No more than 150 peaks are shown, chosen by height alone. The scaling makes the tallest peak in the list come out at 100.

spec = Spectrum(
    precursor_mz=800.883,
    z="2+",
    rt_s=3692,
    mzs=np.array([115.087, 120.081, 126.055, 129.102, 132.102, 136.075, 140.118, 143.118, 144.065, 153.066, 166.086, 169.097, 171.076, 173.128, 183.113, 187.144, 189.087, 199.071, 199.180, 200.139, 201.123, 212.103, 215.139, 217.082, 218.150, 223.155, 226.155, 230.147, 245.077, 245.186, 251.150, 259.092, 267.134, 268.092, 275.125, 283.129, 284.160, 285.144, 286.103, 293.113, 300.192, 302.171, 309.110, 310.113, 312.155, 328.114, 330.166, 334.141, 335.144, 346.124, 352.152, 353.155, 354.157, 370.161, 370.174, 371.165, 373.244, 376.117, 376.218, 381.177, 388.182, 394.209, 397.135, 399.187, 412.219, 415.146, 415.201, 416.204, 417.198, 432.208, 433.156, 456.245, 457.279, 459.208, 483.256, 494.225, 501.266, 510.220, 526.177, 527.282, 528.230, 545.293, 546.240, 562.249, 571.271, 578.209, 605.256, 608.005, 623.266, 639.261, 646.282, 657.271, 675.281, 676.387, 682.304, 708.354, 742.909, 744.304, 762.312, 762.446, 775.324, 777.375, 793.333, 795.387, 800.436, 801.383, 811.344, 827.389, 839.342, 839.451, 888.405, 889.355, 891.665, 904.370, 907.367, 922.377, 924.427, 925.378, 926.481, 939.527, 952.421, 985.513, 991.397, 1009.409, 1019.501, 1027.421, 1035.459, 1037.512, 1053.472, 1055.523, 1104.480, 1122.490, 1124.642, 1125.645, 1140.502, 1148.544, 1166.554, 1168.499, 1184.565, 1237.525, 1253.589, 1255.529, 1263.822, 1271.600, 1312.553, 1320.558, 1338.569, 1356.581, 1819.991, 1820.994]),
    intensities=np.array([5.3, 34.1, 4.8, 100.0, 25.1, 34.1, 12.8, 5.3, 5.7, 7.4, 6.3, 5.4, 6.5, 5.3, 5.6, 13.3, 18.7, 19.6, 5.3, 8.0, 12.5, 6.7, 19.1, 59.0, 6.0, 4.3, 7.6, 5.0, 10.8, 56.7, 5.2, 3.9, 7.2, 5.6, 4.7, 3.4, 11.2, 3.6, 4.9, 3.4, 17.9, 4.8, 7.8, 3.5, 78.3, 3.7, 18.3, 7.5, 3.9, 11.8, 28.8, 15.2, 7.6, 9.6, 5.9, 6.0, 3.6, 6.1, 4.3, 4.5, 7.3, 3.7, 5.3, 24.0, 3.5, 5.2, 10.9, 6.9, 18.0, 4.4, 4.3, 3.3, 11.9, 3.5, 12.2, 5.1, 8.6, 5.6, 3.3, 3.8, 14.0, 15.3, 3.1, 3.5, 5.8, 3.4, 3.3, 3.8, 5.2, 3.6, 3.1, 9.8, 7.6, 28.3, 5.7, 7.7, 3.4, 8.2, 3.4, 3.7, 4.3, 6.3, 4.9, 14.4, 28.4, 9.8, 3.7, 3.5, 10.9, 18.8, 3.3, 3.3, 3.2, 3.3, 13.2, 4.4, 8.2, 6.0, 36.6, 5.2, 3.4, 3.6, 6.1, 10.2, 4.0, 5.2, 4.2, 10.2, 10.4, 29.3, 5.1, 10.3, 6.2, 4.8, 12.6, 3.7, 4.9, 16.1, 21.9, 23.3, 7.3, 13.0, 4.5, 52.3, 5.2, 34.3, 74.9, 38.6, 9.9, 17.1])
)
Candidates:
  DTLSEESYKDSTLI (99%)
PTMs: none
Molecular formula: C68H109N15O29
Matched intensity: 52%
Bonds covered: 12 of 13
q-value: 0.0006
Observed mass: 1599.751 Da
Residues the ladder does not order: D1-T2
Identified fragments:
132.10 y1
136.08 imm. Y
173.13 int(LS-CO)
183.11 int(LS-H2O)
187.14 int(TL-CO)
189.09 a2
199.07 b2-H2O
201.12 int(LS)
215.14 int(TL)
217.08 b2
245.19 y2
259.09 int(EE)
302.17 a3
312.16 b3-H2O
328.11 int(SEE-H2O)
330.17 b3
346.12 int(SEE)
399.19 b4-H2O
417.20 b4
432.21 int(KDST)
433.16 int(SEES)
459.21 int(LSEE)
494.23 int(SYKD)
528.23 b5-H2O
546.24 b5
657.27 b6-H2O
675.28 b6
676.39 y6
744.30 b7-H2O
762.31 b7
839.45 y7
907.37 b8-H2O
925.38 b8
926.48 y8
1035.46 b9-H2O
1037.51 y9-H2O
1053.47 b9
1055.52 y9
1140.50 a10
1166.55 y10-H2O
1168.50 b10
1184.57 y10
1237.53 b11-H2O
1253.59 y11-H2O
1255.53 b11
1271.60 y11
1338.57 b12-H2O
1356.58 b12

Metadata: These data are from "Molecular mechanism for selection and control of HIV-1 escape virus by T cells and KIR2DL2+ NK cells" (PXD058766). Organisms in this study: Homo sapiens and Human immunodeficiency virus 1. HLA class I-peptide complexes immunoprecipitated with W6/32 from infected cells, acid-eluted, RP-HPLC pre-fractionated into odd/even pools; nanoLC C18 60 min gradient, Q Exactive HF-X DDA, HCD. Sample details: strain: CD4.221-C*12:02; material: B lymphoblastoid cells; treatment: HIV-1 NL4-3 PolV472A infection; genotype: virus Pol V472A mutant; time: 3 days post infection; extract: HLA class I peptides (W6/32 immunoprecipitation); fraction: even fraction pool. Undigested sample; no protease applied.